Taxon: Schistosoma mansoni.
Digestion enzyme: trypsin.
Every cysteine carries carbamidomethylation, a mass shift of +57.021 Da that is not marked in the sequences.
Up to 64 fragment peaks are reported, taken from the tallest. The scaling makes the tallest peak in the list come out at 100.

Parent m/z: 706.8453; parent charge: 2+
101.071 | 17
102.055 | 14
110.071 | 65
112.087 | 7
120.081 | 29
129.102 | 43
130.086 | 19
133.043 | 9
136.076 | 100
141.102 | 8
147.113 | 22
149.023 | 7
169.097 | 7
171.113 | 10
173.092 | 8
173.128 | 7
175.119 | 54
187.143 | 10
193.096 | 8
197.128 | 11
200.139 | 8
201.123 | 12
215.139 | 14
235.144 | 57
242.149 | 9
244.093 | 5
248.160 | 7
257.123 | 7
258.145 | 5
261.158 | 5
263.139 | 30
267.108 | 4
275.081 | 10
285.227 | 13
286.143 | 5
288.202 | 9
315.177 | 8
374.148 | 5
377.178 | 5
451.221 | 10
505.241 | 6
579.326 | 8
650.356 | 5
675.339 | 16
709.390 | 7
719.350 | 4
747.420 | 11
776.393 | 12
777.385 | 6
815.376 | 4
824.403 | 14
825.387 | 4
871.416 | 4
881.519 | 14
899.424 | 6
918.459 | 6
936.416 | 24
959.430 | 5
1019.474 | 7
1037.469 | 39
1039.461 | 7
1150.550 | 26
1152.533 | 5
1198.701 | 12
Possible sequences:
1. YVITCTGLQSDR 99%
Modified residues: only the fixed ones | Mass error: -0.4 ppm | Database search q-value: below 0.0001 | Protein match: L-2-hydroxyglutarate dehydrogenase, mitochondrial (G4LWL6) | Organism: Schistosoma mansoni | Neutral mass: 1411.676 Da | Residues whose order the peaks leave open: Y1-V2, G7-L8, S10-D11
Peak annotations: 101.071 [Q immonium]; 112.087 [R-17 immonium]; 133.043 [C(cam) immonium]; 136.076 [Y immonium]; 171.113 [int GL]; 175.119 [y1]; 187.143 [int IT-28]; 197.128 [int IT-18]; 215.139 [int IT]; 235.144 [a2]; 242.149 [int LQ]; 263.139 [b2]; 377.178 [y3]; 505.241 [y4]; 675.339 [y6]; 776.393 [y7]; 936.416 [y8]; 1019.474 [b9-17]; 1037.469 [y9]; 1150.550 [y10]